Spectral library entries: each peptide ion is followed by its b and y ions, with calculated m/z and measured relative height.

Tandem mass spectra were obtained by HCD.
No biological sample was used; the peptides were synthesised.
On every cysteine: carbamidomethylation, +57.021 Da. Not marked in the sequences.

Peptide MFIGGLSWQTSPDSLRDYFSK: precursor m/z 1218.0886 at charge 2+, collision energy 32
147.113|0.09 [y1]
234.145|0.36 [y2]
279.116|1.00 [b2]
381.213|0.26 [y3]
392.200|0.13 [b3]
449.222|0.07 [b4]
506.243|0.35 [b5]
544.277|0.37 [y4]
619.327|0.19 [b6]
659.304|0.12 [y5]
706.359|0.16 [b7]
708.344|0.03 [y12++]
772.373|0.06 [y13++]
815.405|0.18 [y6]
865.413|0.10 [y14++]
892.439|0.07 [b8]
908.929|0.16 [y15++]
928.489|0.07 [y7]
965.471|0.08 [y16++]
993.981|0.16 [y17++]
1015.521|0.67 [y8]
1020.497|0.06 [b9]
1022.492|0.39 [y18++]
1079.034|0.29 [y19++]
1121.545|0.04 [b10]
1130.548|0.08 [y9]
1208.577|0.03 [b11]
1227.600|0.83 [y10]
1314.632|0.55 [y11]
1415.680|0.72 [y12]
1543.739|0.43 [y13]
1729.818|0.26 [y14]
1776.874|0.03 [b16]
1816.850|0.35 [y15]
1891.901|0.06 [b17]
1929.934|0.02 [y16]
1986.956|0.05 [y17]

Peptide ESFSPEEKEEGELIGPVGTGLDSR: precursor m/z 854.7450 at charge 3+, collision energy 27
175.119|0.01 [y1]
217.082|0.03 [b2]
262.151|0.21 [y2]
364.150|0.04 [b3]
377.178|0.03 [y3]
451.182|0.06 [b4]
451.241|0.37 [y9++]
479.751|0.28 [y10++]
490.262|0.02 [y4]
536.293|0.06 [y11++]
547.283|0.11 [y5]
592.835|0.02 [y12++]
625.265|0.03 [b11++]
648.331|0.09 [y6]
677.278|0.02 [b6]
689.786|0.25 [b12++]
705.353|0.39 [y7]
746.328|0.17 [b13++]
802.870|0.03 [b14++]
804.421|0.07 [y8]
806.320|0.03 [b7]
831.381|0.04 [b15++]
901.474|0.64 [y9]
958.495|1.00 [y10]
1056.526|0.09 [y20++]
1063.458|0.02 [b9]
1071.579|0.19 [y11]
1100.042|0.03 [y21++]
1184.663|0.02 [y12]
1192.500|0.03 [b10]
1249.522|0.02 [b11]
1370.727|0.01 [y14]
1378.564|0.12 [b12]
1491.649|0.11 [b13]
1604.733|0.07 [b14]
1661.754|0.04 [b15]

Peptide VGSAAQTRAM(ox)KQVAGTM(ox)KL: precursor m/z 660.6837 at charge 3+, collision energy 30
132.102|0.25 [y1]
244.129|0.17 [b3]
260.197|0.75 [y2]
386.203|0.25 [b5]
407.232|0.25 [y3]
496.284|0.17 [y9++]
565.301|0.42 [y5]
569.802|0.25 [y10++]
615.310|0.17 [b7]
623.322|1.00 [b12++]
636.339|0.67 [y6]
672.856|0.58 [b13++]
708.375|0.42 [b14++]
735.407|0.50 [y7]
736.886|0.17 [b15++]
771.411|0.33 [b8]
842.448|0.75 [b9]
860.927|0.42 [b17++]
863.466|0.42 [y8]
924.975|0.17 [b18++]
989.483|0.58 [b10]
991.560|0.25 [y9]

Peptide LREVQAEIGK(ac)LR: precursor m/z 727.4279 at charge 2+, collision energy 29
175.119|0.85 [y1]
270.192|0.32 [b2]
288.203|0.09 [y2]
399.235|0.26 [b3]
498.303|0.32 [b4]
515.330|0.33 [y4]
626.362|0.22 [b5]
628.414|0.89 [y5]
670.886|0.12 [y11++]
697.399|0.19 [b6]
757.457|0.39 [y6]
826.442|0.76 [b7]
828.494|0.55 [y7]
939.526|0.50 [b8]
956.552|0.58 [y8]
996.547|0.09 [b9]
1055.621|0.63 [y9]
1166.653|0.61 [b10]
1184.663|1.00 [y10]
1279.737|0.53 [b11]

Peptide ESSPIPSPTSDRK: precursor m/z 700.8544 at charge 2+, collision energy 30
147.113|0.02 [y1]
303.214|0.04 [y2]
304.114|0.02 [b3]
352.190|0.03 [y6++]
401.167|0.05 [b4]
444.233|0.22 [y8++]
500.775|0.01 [y9++]
514.251|0.07 [b5]
549.301|0.12 [y10++]
592.817|0.09 [y11++]
636.333|0.03 [y12++]
703.373|0.10 [y6]
790.405|0.03 [y7]
887.458|1.00 [y8]
1000.542|0.03 [y9]
1097.595|0.09 [y10]

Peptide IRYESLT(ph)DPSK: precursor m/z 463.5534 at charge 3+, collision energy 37
147.113|0.43 [y1]
217.132|0.03 [b3++]
234.145|0.29 [y2]
270.192|0.24 [b2]
281.653|0.04 [b4++]
331.198|1.00 [y3]
433.256|0.10 [b3]
446.225|0.11 [y4]
562.298|0.52 [b4]
649.330|0.62 [b5]
762.414|0.05 [b6]

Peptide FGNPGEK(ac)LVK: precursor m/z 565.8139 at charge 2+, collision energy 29
147.113|0.12 [y1]
205.097|0.25 [b2]
246.181|0.05 [y2]
319.140|0.26 [b3]
359.265|0.03 [y3]
406.747|0.65 [y7++]
416.193|0.01 [b4]
463.769|0.10 [y8++]
529.371|0.05 [y4]
658.413|0.05 [y5]
715.435|0.16 [y6]
812.488|1.00 [y7]
885.446|0.02 [b8]
926.531|0.08 [y8]
983.552|0.14 [y9]

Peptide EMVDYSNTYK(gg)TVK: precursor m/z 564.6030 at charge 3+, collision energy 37
147.113|0.75 [y1]
246.181|0.24 [y2]
261.090|0.42 [b2]
347.229|0.68 [y3]
376.719|0.06 [y5++]
475.186|0.08 [b4]
589.367|1.00 [y4]
752.430|0.95 [y5]
853.478|0.71 [y6]
967.521|0.52 [y7]
1054.553|0.73 [y8]
1217.616|0.10 [y9]
1332.643|0.08 [y10]

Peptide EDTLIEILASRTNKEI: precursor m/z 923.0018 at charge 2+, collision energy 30
245.077|0.22 [b2]
346.124|0.56 [b3]
459.209|0.53 [b4]
572.293|0.28 [b5]
637.359|0.09 [y11++]
693.901|0.19 [y12++]
701.335|0.50 [b6]
750.443|0.09 [y13++]
760.431|0.16 [y6]
800.967|0.12 [y14++]
814.419|0.22 [b7]
847.463|0.59 [y7]
918.500|1.00 [y8]
927.503|0.09 [b8]
1031.584|0.91 [y9]
1144.668|0.38 [y10]
1273.711|0.78 [y11]
1386.795|0.31 [y12]

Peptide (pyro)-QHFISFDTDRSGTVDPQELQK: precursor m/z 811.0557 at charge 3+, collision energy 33
147.113|0.07 [y1]
249.098|1.00 [b2]
275.171|0.06 [y2]
388.255|0.08 [y3]
396.167|0.63 [b3]
509.251|0.06 [b4]
517.298|0.04 [y4]
596.283|0.06 [b5]
645.357|0.01 [y5]
679.357|0.03 [y12++]
738.331|0.02 [b13++]
742.409|0.26 [y6]
787.394|0.03 [y14++]
844.908|0.02 [y15++]
845.379|0.07 [b15++]
857.436|0.02 [y7]
918.442|0.03 [y16++]
961.958|0.10 [y17++]
1018.500|0.05 [y18++]
1092.034|0.02 [y19++]
1689.750|0.01 [b15]